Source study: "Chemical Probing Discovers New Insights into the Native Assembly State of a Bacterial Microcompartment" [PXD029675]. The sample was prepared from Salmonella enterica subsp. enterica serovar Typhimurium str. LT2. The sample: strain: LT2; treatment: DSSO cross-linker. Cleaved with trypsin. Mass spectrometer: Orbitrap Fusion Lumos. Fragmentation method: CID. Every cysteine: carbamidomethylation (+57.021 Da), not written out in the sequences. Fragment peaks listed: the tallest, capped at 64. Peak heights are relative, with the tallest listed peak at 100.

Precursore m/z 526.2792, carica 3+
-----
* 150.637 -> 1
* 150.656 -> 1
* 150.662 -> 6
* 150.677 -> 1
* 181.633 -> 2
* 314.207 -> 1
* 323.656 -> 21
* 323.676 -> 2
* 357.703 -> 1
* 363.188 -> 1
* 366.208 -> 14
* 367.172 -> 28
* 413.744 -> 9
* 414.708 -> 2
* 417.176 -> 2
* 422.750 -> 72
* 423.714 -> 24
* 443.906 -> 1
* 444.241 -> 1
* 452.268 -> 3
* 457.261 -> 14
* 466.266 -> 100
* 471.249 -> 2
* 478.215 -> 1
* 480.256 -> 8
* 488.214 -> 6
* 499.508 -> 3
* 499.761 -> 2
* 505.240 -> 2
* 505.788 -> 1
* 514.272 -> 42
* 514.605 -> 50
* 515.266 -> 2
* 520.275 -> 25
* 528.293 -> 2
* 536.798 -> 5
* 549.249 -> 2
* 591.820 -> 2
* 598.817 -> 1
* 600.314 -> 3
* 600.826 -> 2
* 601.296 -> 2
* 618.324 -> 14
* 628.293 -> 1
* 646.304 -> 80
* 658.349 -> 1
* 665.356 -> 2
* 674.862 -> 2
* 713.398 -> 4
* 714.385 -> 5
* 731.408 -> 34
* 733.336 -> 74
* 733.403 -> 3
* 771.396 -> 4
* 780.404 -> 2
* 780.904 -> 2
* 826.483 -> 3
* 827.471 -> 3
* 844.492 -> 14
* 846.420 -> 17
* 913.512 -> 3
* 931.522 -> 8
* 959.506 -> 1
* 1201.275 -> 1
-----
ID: QTFGALLLSPADTDK
Confidence: 99%
Modifications: none; Elemental formula: C70H113N17O24; Theoretical neutral mass: 1575.8144 Da; Explained intensity: 54%; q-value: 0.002; Measured neutral mass: 1575.816 Da; Specificity: one end was not made by the enzyme; Order taken from the database: Q1-F3, G4-A5, T13-K15
Annotated peaks:
* 646.304 = y6
* 733.336 = y7
* 731.408 = b7
* 367.172 = y7^2
* 520.275 = precursor-18^3
* 423.714 = y8^2
* 323.656 = y6^2
* 846.420 = y8
* 618.324 = b6
* 844.492 = b8
* 480.256 = y9^2
* 931.522 = b9
* 488.214 = b5-17
* 714.385 = b7-17
* 536.798 = y10^2
* 713.398 = b7-18
* 827.471 = b8-17
* 826.483 = b8-18
* 913.512 = b9-18
* 600.314 = b6-18
* 591.820 = y12-18^2
* 471.249 = y9-18^2
* 601.296 = b6-17
* 414.708 = y8-18^2
* 549.249 = y5
* 600.826 = y12^2
* 665.356 = y13-18^2
* 417.176 = b4-17
* 505.240 = b5
* 363.188 = y3
* 628.293 = y6-18
* 959.506 = y9
* 314.207 = int(LLS)
* 478.215 = y4